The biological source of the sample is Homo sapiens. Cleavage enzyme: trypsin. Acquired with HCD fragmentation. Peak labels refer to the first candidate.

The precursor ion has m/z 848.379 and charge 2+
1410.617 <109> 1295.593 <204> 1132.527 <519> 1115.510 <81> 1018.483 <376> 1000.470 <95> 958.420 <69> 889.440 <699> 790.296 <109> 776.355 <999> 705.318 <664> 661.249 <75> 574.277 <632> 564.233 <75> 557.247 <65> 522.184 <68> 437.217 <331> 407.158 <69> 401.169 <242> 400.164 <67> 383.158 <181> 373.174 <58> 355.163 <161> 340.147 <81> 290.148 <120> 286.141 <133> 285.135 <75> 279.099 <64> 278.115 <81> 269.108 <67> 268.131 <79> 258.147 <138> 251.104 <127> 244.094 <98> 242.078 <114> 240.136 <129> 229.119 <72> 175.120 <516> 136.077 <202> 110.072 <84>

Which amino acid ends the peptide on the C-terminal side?
Arginine [R].

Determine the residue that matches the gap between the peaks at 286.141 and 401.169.
The match is aspartate (D): gap 115.028, residue mass 115.027.

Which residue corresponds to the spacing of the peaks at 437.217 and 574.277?
The distance between the peaks is 137.060, which fits the residue mass of histidine (H), 137.059.

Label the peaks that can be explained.
175.120: y1 +R
290.148: y2 +D
437.217: y3 +F
574.277: y4 +H
705.318: y5 +M
776.355: y6 +A
889.440: y7 +L
1018.483: y8 +E
1132.527: y9 +N
1295.593: y10 +Y
1410.617: y11 +D
286.141: b3 +N[Deamidated]GL
401.169: b4 +D
564.233: b5 +Y
557.247: y4-17
1000.470: y8-18
1115.510: y9-17
268.131: b3-18
383.158: b4-18
661.249: b6-17
790.296: b7-17
258.147: a3
373.174: a4
229.119: internal LD
244.094: internal NE
251.104: internal DY-28
269.108: internal MH
278.115: internal YN
279.099: internal DY
285.135: internal HF
340.147: internal AMH
400.164: internal HFD
407.158: internal YNE
522.184: internal DYNE
110.072: imm H
136.077: imm Y

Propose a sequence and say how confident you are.
N[Deamidated]GLDYNELAMHFDR, confident

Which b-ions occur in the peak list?
b3, b4 and b5.

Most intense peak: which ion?
The peak at m/z 776.355 is assigned to y6, which represents the last 6 residues (AMHFDR), charge 1+.

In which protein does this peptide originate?
TBC1 domain family member 25 (TBC1D25, Q3MII6), residues 636 to 649.